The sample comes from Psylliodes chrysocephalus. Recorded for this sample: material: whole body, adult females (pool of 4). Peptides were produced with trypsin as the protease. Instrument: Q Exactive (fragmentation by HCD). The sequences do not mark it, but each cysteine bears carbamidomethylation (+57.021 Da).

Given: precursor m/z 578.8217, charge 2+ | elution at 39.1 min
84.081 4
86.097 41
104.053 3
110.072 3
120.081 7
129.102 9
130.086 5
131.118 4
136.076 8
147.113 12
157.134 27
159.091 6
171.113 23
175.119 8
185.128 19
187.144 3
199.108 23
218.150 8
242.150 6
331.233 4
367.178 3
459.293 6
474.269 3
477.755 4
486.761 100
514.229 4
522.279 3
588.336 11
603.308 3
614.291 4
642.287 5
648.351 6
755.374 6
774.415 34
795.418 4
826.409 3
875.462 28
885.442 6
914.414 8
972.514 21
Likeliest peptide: LAPTWEQLAK
Match confidence: 99%
PTMs: none | Chemical formula: C54H85N13O15 | Calculated monoisotopic mass: 1155.6288 Da | Explained intensity: 85% | Organism: Psylliodes chrysocephalus | Residues the ladder does not order: none
Annotated peaks:
* 486.761 = y8 2+
* 86.097 = imm L/I
* 774.415 = y6
* 875.462 = y7
* 157.134 = a2
* 171.113 = internal PT-CO
* 199.108 = internal PT
* 972.514 = y8
* 185.128 = b2
* 147.113 = y1
* 588.336 = y5
* 129.102 = y1-H2O
* 218.150 = y2
* 159.091 = imm W
* 755.374 = internal PTWEQL
* 242.150 = internal QL
* 459.293 = y4
* 642.287 = internal PTWEQ
* 130.086 = y1-NH3
* 514.229 = internal PTWE
* 477.755 = y8-H2O 2+
* 331.233 = y3
* 84.081 = imm K-NH3
* 522.279 = y9 2+
* 826.409 = b7